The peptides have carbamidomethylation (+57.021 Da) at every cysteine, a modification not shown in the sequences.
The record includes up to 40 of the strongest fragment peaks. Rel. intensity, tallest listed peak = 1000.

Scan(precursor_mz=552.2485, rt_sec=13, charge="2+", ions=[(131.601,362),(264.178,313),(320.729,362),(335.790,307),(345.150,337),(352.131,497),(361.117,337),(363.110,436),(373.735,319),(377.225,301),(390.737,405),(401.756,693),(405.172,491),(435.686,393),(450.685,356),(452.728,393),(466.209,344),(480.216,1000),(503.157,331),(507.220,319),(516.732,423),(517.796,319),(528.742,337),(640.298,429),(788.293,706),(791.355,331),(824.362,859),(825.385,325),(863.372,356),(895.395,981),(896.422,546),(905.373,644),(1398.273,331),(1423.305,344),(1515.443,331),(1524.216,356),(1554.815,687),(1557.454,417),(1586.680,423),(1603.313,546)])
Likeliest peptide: AHAAECSMVK
Posterior probability: 0.99
Chemical formula: C44H74N14O15S2
Calculated monoisotopic mass: 1102.4900 Da
Share of listed intensity explained: 20%
Neutral mass: 1102.482 Da
Order taken from the database: A4-E5, C6-S7, M8-K10
What each peak is:
377.225: y3
480.216: b5
516.732: y9^2+
824.362: y7
895.395: y8

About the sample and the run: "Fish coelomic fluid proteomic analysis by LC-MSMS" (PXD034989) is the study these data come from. Digestion: trypsin. The instrument was timsTOF Pro.